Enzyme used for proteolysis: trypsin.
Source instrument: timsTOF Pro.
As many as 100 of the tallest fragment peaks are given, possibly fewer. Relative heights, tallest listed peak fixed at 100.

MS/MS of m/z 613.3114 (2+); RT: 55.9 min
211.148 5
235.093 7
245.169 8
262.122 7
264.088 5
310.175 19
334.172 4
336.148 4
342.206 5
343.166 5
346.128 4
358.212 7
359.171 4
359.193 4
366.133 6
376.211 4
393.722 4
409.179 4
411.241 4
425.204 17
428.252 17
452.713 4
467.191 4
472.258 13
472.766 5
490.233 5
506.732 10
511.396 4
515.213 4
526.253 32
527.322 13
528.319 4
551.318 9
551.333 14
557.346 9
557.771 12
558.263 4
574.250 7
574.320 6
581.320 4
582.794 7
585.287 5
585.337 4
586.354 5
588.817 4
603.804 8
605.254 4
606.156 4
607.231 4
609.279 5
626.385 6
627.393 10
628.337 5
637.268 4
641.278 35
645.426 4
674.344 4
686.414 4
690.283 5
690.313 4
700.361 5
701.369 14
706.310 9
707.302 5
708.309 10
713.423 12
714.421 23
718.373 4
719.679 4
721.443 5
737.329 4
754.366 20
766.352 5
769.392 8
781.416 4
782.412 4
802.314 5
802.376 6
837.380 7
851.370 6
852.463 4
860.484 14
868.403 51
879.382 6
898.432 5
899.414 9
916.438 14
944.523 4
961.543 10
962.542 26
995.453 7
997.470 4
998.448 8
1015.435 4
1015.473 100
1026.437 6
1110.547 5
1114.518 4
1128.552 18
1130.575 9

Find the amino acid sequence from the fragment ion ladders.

The precursor has m/z 613.3114 and charge 2+, which gives a neutral mass of 1224.608 Da.

From a start of water plus a proton (19.018), the y ions read from the C-terminal end:
y2 310.175: +291.157 = possibly K + Y
y3 425.204: +115.029 = D
y4 526.253: +101.049 = T
y5 641.278: +115.025 = D
y6 754.366: +113.088 = L/I
y7 868.403: +114.037 = N
y8 1015.473: +147.070 = F
y9 1128.552: +113.079 = L/I
MH+ exceeds the last y ion by 97.06, corresponding to P

b series, N-terminal end first, starting from the mass of a proton (1.007):
b2 211.148: +210.141 = possibly L/I + P
b3 358.212: +147.064 = F
b4 472.258: +114.046 = N
b5 585.337: +113.079 = L/I
b6 700.361: +115.024 = D
b8 916.438: +216.077 = possibly D + T, or E + S
(MH+ - H2O) less the final b ion: 291.17 = possibly K + Y

The steps fix PLFNLDTD[291.157], where a mass stands for residues that they leave open. L is written for L/I.

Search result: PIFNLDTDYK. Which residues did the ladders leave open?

291.157: YK, 291.158 by calculation
Calculated mass 1224.603 Da; observed 1224.608 Da.

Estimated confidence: firm
Explained peaks: {"1015.473": "y8", "868.403": "y7", "641.278": "y5", "526.253": "y4", "754.366": "y6", "310.175": "y2", "1128.552": "y9", "425.204": "y3", "916.438": "b8", "472.258": "b4", "557.346": "a5", "899.414": "b8-NH3", "998.448": "y8-NH3", "358.212": "b3", "851.370": "y7-NH3", "211.148": "b2", "898.432": "b8-H2O", "1110.547": "y9-H2O", "700.361": "b6", "737.329": "y6-NH3", "997.470": "y8-H2O", "585.337": "b5"}